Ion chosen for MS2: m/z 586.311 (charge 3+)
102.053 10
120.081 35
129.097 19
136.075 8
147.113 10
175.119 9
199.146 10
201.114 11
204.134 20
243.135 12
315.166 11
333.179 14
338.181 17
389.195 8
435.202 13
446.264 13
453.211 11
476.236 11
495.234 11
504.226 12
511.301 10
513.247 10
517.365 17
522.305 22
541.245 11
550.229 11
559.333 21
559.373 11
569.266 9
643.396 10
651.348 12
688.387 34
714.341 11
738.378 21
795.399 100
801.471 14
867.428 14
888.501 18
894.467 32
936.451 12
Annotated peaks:
| m/z | ion |
|---|---|
| 175.12 | y1 +R |
| 338.18 | y2 +Y |
| 522.31 | y4 +AL |
| 651.35 | y5 +E |
| 738.38 | y6 +S |
| 795.40 | y7 +G |
| 894.47 | y8 +V |
| 389.20 | y7-18^2+ |
| 120.08 | immonium F |
| 136.08 | immonium Y |
Candidate sequences:
* TSTIEAFLVGSEALYR (probable)
Mods: none | Matched intensity: 40% | Cleavages seen: 7 of 15 | Stretches of unproven order: T1-L8, A13-L14

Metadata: The digesting enzyme was trypsin.